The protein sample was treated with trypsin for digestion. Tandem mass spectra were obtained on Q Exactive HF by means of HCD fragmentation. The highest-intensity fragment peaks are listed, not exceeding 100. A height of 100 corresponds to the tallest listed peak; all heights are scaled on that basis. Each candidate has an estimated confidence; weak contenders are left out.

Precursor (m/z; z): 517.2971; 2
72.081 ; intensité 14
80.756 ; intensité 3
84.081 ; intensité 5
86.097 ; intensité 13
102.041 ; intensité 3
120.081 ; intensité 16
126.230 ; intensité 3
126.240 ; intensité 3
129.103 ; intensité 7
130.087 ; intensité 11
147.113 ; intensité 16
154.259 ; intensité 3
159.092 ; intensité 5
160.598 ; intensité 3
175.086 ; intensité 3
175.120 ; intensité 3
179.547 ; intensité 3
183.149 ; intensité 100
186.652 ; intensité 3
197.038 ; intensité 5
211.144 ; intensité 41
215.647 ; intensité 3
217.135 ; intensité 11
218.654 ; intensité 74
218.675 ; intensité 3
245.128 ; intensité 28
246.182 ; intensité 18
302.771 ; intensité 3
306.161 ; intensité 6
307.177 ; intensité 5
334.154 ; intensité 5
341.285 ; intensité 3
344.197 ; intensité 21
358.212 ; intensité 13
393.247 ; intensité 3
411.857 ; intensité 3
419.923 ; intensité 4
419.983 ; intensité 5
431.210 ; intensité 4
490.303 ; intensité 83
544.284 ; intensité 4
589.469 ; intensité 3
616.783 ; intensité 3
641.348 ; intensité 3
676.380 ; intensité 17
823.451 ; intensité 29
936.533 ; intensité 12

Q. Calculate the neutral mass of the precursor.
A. M = (m/z − 1.00728) × 2 = 1032.580 Da.

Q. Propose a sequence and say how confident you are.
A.
1. PLFWPFVK (near certain)

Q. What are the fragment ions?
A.
72.081 imm V
84.081 imm K-NH3
86.097 imm L/I
120.081 imm F
129.103 y1-H2O
130.087 y1-NH3
147.113 y1
159.092 imm W
183.149 a2
211.144 b2
217.135 internal PF-CO
245.128 internal PF
246.182 y2
306.161 internal FW-CO
334.154 internal FW
344.197 internal PFV
358.212 b3
393.247 y3
431.210 internal FWP
490.303 y4
544.284 b4
641.348 b5
676.380 y5
823.451 y6
936.533 y7

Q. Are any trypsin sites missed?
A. Zero.

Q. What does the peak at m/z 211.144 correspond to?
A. Identity of m/z 211.144: b2 - the first 2 residues (PL), charge 1+.

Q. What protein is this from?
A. NADP-retinol dehydrogenase (CG30491;CG30495, Q7JUS1), residues 261 to 268.

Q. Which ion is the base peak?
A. Assignment for m/z 183.149: a2, i.e. the first 2 residues (PL), charge 1+, minus CO.